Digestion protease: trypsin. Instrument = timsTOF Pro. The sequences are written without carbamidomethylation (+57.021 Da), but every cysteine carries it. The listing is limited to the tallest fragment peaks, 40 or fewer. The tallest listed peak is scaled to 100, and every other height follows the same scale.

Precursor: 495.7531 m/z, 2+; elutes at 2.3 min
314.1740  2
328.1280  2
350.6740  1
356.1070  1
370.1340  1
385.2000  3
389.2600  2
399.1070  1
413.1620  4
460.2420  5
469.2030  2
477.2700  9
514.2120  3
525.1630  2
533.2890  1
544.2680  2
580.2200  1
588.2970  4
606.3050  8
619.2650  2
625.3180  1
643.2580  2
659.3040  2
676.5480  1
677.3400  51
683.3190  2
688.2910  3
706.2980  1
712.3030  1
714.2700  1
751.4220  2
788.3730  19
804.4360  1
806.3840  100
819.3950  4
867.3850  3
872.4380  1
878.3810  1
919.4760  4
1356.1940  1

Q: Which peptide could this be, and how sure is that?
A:
1. ALEAETTQK, 99%

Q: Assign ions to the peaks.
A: 806.38 [y7] | 677.34 [y6] | 788.37 [y7-H2O] | 477.27 [y4] | 606.31 [y5] | 460.24 [y8 2+] | 919.48 [y8] | 588.30 [y5-H2O] | 314.17 [b3]